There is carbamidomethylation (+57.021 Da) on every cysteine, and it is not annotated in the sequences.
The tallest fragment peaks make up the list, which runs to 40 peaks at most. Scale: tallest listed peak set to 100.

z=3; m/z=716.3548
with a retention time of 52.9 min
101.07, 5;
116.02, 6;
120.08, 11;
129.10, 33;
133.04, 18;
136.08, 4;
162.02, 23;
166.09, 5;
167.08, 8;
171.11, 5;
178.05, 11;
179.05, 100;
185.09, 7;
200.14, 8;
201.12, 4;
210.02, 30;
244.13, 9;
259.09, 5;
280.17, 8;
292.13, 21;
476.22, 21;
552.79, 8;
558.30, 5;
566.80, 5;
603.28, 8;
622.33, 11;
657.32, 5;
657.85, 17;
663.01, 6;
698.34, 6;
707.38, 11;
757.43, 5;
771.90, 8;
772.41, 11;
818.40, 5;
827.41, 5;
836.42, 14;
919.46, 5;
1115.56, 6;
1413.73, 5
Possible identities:
- AKCVKAVTEGAQAVEEPSIC, 0.99
Elemental formula: C89H151N25O32S2; Calculated monoisotopic mass: 2146.0398 Da; Intensity explained: 61%; Bond coverage: 10 of 19; From protein: NADH-ubiquinone oxidoreductase 75 kDa subunit, mitochondrial (NDUFS1, P28331); Protein positions: 708-727; Taxon: Homo sapiens; Specificity: one end was not made by the enzyme; Stretches of unproven order: A1-K2, C3-V7, T8-A11, P17-S18
Peaks accounted for:
101.07, 5 [imm Q];
116.02, 6 [unknown];
120.08, 11 [unknown];
129.10, 33 [unknown];
133.04, 18 [imm C(cam)];
136.08, 4 [unknown];
162.02, 23 [unknown];
166.09, 5 [unknown];
167.08, 8 [int(PS-H2O)];
171.11, 5 [int(AV)];
178.05, 11 [unknown];
179.05, 100 [y1+];
185.09, 7 [int(PS)];
200.14, 8 [b2+];
201.12, 4 [int(VT)];
210.02, 30 [unknown];
244.13, 9 [unknown];
259.09, 5 [int(EE)];
280.17, 8 [unknown];
292.13, 21 [y2+];
476.22, 21 [y4+];
552.79, 8 [unknown];
558.30, 5 [b11++];
566.80, 5 [unknown];
603.28, 8 [unknown];
622.33, 11 [b12++];
657.32, 5 [unknown];
657.85, 17 [b13++];
663.01, 6 [unknown];
698.34, 6 [unknown];
707.38, 11 [b14++];
757.43, 5 [b7+];
771.90, 8 [b15++];
772.41, 11 [b15++ 13C];
818.40, 5 [unknown];
827.41, 5 [b16-H2O++];
836.42, 14 [b16++];
919.46, 5 [b18-H2O++];
1115.56, 6 [unknown];
1413.73, 5 [b14+]

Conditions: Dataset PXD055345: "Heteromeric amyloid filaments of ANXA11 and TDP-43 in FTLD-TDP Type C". The sample was prepared from Homo sapiens. Conditions of this sample: material: prefrontal cortex, sarkosyl-insoluble filament extract; clinical group: FTLD-TDP type C; extract: sarkosyl-insoluble, chymotrypsin digest; fraction: 2. The peptides result from digestion with chymotrypsin. Instrument: Q Exactive Plus, HCD.